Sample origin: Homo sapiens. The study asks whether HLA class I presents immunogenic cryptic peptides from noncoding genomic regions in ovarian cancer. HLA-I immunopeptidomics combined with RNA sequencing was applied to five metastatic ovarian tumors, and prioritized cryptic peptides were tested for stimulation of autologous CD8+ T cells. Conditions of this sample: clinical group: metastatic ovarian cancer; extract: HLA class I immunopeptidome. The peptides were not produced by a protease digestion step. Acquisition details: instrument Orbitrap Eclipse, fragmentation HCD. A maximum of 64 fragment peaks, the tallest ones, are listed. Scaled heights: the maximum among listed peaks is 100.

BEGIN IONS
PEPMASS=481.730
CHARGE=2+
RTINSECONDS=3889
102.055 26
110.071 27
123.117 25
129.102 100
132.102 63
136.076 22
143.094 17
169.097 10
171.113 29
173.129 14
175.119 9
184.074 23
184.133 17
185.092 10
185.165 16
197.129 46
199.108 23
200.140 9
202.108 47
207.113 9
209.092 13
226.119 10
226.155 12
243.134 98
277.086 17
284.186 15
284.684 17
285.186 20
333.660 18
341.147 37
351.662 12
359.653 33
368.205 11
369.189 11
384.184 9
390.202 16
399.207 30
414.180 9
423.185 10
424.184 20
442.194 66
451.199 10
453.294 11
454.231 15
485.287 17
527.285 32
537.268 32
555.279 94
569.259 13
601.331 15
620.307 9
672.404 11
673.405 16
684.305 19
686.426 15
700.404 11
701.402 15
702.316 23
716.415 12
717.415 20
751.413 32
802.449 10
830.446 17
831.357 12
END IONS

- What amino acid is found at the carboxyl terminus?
  Leucine or isoleucine, L/I.

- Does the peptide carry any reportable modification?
  Yes, report oxidation on M7.

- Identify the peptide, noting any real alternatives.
  TPAGDIM(ox)EL
Confidence: very high
Not ruled out: none

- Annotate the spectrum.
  {"102.055": "Imm-E", "132.102": "y1", "171.113": "a2", "199.108": "b2", "226.119": "internal PAG", "243.134": "y2-H2O", "341.147": "internal PAGD", "424.184": "b5-H2O", "442.194": "b5", "454.231": "internal PAGDI", "527.285": "a6", "537.268": "b6-H2O", "555.279": "b6", "684.305": "b7-H2O", "702.316": "b7", "831.357": "b8"}

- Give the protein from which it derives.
  Host cell factor C1 regulator 1 (HCFC1R1, Q9NWW0), residues 130 to 138.